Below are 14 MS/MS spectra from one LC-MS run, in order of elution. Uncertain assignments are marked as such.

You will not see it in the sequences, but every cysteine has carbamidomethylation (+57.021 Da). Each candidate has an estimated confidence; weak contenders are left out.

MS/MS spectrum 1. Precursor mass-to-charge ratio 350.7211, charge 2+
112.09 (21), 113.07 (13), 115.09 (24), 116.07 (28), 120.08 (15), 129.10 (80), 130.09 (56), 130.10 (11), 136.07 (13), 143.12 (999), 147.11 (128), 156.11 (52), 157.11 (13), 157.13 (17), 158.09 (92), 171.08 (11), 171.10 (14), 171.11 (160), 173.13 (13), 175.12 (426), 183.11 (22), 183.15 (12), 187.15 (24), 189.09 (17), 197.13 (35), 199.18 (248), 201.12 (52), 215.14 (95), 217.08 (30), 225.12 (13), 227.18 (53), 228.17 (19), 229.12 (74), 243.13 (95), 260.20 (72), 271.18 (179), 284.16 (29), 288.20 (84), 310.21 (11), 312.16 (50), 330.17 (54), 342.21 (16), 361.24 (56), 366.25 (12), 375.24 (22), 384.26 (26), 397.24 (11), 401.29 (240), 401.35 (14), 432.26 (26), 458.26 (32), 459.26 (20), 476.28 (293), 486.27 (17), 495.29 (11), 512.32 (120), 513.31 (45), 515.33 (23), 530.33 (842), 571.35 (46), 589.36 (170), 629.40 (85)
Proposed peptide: no reliable match

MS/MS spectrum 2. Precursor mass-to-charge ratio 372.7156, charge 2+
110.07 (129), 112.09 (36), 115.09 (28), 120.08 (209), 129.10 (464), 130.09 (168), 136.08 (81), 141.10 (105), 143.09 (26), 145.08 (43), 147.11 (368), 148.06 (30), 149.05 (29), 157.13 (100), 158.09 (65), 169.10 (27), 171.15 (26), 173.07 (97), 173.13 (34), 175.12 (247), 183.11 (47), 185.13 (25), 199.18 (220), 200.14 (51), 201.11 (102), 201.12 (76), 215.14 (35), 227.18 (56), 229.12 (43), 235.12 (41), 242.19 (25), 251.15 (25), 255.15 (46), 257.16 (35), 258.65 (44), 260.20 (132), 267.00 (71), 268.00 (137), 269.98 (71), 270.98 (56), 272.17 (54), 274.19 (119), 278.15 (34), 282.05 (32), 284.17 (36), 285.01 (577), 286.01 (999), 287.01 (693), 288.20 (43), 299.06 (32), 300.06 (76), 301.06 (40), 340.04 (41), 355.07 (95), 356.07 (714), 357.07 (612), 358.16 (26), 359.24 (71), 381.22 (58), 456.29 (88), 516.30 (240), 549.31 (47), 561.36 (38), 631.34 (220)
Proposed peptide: LAGENLK (outside chance, 25%)
Peaks accounted for: 129.10: y1-H2O; 147.11: y1; 631.34: y6; 130.09: y1-NH3; 260.20: y2; 157.13: a2; 242.19: y2-H2O; 185.13: b2

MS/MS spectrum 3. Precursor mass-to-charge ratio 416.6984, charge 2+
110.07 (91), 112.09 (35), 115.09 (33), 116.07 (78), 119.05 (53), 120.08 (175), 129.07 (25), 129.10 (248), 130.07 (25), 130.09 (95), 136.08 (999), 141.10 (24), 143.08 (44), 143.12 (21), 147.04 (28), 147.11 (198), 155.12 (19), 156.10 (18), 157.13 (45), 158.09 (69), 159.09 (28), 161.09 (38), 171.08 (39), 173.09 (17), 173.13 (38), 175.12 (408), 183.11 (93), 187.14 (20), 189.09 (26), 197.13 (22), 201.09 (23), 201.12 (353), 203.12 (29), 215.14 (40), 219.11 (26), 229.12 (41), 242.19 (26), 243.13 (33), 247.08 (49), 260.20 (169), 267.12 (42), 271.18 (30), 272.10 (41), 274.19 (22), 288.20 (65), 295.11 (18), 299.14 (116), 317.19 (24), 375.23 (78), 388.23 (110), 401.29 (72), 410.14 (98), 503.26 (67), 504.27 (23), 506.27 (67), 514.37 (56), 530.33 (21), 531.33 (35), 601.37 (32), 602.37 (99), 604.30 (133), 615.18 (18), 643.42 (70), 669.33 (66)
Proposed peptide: no confident match

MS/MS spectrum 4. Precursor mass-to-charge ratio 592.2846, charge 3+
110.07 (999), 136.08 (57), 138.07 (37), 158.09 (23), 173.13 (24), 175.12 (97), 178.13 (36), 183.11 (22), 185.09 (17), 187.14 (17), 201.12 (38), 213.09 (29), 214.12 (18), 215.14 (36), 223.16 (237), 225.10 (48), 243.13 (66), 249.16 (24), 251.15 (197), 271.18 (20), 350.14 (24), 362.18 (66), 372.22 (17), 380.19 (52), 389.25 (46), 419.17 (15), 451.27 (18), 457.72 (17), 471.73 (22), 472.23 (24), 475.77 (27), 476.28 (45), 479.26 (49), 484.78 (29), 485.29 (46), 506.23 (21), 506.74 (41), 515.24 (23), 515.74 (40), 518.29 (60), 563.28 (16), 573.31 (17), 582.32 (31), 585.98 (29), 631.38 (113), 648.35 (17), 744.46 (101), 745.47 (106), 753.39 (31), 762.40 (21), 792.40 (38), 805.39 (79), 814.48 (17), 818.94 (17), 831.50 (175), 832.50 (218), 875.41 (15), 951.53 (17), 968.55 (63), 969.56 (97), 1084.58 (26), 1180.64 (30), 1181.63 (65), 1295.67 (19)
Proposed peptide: unassigned
Several fragments fit a peptide of similar m/z: HLEVNPDHSIIETLR (3+, m/z 591.65): 175.12: y1; 251.15: b2; 380.19: b3; 389.25: y3; 479.26: b4; 518.29: y4; 631.38: y5; 744.46: y6; 805.39: b7; 831.50: y7; 968.55: y8

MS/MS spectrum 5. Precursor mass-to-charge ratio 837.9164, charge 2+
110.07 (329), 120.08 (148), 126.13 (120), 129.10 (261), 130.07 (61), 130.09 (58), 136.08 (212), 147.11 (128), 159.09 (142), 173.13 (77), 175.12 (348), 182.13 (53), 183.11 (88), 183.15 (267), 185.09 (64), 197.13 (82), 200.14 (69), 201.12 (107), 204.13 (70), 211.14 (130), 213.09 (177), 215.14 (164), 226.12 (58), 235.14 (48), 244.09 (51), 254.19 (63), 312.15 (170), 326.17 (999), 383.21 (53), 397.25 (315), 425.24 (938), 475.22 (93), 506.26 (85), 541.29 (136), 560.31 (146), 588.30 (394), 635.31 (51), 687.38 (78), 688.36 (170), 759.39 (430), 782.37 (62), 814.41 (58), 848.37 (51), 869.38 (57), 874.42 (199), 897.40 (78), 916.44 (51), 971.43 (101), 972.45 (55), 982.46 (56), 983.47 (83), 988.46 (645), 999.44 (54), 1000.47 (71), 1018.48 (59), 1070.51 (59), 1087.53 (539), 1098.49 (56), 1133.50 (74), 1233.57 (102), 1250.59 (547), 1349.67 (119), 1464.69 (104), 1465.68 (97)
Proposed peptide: not identified

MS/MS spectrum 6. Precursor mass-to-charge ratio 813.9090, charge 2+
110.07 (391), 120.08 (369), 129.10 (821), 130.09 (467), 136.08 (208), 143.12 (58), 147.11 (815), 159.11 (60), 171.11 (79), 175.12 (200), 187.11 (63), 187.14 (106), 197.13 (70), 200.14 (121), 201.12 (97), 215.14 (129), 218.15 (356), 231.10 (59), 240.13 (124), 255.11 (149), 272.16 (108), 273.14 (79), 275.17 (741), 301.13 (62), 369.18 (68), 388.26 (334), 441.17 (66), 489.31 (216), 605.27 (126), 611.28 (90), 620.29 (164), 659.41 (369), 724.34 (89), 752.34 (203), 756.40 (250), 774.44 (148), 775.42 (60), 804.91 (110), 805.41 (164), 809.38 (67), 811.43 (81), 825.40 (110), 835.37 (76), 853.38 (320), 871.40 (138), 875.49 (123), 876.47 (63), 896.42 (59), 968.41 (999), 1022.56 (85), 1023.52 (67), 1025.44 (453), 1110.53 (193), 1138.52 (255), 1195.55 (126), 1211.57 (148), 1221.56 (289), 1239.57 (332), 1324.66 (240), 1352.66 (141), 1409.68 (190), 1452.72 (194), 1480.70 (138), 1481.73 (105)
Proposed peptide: none found

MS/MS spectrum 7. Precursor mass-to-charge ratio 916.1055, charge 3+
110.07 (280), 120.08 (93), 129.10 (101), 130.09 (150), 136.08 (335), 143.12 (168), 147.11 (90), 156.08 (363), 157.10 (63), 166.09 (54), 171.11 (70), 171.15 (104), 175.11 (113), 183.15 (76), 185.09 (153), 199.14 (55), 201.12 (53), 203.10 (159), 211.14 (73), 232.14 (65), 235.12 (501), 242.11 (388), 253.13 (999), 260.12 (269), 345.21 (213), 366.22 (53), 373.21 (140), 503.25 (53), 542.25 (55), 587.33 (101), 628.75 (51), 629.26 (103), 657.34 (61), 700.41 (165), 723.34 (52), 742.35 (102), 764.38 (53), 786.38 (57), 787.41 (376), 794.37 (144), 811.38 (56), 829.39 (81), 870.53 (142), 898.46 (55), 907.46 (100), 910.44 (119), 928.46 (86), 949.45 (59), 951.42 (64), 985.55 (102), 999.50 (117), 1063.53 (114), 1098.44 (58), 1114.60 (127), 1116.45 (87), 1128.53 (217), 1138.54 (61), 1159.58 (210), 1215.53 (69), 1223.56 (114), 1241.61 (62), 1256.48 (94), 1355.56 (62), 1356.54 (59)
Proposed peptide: no peptide assigned

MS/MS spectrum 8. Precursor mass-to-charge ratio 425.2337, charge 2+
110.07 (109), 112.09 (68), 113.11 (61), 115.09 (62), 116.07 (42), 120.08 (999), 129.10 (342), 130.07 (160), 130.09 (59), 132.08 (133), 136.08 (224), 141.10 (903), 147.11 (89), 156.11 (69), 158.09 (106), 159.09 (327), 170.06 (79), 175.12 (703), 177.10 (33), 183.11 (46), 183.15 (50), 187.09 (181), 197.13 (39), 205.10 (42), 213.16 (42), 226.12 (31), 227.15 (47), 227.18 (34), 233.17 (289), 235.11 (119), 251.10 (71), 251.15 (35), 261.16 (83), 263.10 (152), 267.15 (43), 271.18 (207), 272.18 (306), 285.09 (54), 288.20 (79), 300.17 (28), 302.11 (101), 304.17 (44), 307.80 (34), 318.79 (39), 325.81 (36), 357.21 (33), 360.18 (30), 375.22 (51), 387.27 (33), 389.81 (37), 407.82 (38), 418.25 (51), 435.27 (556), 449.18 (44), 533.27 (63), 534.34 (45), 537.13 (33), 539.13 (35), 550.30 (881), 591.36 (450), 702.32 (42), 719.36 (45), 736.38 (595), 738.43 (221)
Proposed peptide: no confident match

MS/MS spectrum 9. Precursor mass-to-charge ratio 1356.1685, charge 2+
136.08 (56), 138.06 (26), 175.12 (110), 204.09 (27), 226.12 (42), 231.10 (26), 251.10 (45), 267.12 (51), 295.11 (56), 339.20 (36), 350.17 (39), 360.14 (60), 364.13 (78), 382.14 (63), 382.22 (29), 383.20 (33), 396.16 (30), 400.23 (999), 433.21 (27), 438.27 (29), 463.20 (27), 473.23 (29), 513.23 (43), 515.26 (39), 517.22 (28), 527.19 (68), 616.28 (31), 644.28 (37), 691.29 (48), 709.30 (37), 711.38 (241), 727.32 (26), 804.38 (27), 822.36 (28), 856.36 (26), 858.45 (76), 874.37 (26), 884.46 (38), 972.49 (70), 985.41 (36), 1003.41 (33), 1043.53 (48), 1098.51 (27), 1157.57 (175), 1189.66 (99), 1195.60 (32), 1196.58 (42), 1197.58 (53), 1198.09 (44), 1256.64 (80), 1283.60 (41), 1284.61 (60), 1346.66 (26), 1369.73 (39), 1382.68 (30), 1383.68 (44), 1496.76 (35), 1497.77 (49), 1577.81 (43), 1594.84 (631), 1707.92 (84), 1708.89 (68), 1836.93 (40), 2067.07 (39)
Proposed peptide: not identified

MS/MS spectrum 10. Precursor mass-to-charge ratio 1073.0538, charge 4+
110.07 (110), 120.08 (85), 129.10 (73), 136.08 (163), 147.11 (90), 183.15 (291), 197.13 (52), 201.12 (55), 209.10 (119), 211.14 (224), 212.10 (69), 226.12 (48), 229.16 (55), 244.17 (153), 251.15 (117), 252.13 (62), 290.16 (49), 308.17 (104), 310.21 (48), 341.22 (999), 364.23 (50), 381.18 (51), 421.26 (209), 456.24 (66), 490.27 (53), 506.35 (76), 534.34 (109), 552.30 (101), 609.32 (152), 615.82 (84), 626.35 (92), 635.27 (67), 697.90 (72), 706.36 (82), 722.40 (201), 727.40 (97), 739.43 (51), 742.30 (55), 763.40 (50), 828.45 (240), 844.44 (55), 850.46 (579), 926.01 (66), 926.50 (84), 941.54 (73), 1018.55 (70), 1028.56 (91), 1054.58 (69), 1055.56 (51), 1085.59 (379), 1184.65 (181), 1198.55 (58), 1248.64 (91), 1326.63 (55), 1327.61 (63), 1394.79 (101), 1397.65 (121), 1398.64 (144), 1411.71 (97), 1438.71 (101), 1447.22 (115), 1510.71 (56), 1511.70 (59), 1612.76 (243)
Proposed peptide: unidentified

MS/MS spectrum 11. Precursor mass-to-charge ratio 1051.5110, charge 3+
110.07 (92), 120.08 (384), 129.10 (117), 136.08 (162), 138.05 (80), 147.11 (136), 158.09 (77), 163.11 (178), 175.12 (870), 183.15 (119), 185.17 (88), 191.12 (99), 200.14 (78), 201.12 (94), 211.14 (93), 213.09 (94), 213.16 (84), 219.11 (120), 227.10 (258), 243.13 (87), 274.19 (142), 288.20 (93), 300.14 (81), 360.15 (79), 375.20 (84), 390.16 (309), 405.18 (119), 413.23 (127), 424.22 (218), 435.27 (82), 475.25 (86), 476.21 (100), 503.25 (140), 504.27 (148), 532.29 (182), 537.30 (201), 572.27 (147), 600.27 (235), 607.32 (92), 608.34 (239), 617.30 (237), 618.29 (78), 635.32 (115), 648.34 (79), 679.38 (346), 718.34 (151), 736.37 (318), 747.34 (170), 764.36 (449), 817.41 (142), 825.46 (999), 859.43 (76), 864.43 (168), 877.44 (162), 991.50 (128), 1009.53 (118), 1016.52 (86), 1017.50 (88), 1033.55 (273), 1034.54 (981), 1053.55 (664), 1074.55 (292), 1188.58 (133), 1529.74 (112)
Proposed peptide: unidentified

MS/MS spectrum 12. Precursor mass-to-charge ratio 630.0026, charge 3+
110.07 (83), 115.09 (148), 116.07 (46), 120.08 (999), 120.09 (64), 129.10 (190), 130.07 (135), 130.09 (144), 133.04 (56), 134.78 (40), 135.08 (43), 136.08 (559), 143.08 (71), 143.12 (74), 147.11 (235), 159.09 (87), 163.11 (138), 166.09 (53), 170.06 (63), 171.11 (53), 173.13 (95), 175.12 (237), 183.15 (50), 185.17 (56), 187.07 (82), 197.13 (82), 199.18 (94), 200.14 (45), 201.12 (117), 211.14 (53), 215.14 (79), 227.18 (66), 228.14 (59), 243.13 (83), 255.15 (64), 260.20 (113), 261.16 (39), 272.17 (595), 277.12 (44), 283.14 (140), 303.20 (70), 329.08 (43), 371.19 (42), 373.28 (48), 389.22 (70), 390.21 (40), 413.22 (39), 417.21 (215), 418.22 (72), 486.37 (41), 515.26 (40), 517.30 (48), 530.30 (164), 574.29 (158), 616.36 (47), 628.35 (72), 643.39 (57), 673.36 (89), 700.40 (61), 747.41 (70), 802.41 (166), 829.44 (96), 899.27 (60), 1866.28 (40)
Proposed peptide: KSGWAGLQGSGDKNELLK (favoured, 80%)
Peaks accounted for: 147.11: y1; 129.10: y1-H2O; 130.09: y1-NH3; 260.20: y2; 159.09: immonium W; 255.15: b3-H2O; 373.28: y3; 616.36: y5; 515.26: b11++

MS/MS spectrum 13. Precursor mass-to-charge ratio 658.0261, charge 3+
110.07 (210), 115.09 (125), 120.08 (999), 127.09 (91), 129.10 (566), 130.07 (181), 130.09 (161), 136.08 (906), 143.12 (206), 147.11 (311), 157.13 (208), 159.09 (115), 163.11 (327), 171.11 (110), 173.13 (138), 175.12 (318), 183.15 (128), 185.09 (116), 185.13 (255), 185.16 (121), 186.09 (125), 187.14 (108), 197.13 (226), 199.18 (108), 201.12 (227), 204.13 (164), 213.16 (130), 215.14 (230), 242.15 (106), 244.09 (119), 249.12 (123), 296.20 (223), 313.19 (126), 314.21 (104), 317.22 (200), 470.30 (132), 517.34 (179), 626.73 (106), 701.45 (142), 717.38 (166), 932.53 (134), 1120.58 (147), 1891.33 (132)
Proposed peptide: unassigned
Several fragments fit a peptide of similar m/z: ITVVGVGQVGMACAISILGK (3+, m/z 658.37): 147.11: y1; 204.13: y2; 215.14: b2; 314.21: b3; 317.22: y3; 470.30: b5; 517.34: y5; 1120.58: y11

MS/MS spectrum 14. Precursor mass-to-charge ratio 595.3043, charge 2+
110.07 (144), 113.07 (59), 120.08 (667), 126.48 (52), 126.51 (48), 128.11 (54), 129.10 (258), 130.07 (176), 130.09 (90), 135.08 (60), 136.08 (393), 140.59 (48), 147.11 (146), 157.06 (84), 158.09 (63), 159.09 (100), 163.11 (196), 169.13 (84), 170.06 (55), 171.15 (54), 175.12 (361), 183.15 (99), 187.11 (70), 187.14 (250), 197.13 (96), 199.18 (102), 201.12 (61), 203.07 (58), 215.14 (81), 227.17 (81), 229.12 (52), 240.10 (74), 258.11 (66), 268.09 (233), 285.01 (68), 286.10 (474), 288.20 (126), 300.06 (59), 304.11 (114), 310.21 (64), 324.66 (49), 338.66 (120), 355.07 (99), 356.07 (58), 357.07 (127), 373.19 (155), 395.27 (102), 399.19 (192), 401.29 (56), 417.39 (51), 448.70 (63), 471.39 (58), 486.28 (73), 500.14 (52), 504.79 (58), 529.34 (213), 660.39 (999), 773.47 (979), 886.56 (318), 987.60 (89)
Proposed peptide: no reliable match

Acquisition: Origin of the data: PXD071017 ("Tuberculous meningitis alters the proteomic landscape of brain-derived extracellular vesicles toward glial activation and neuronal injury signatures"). In terms of species, the sample is from Oryctolagus cuniculus. Brain-derived extracellular vesicles were isolated from young rabbits with tuberculous meningitis (Mycobacterium tuberculosis infection) and from age-matched uninfected controls. Label-free proteomics compared the EV protein content between infected and uninfected animals, with 5 animals per group. Recorded for this sample: material: brain-derived extracellular vesicles. Enzyme: trypsin. Source instrument: Orbitrap Exploris 240.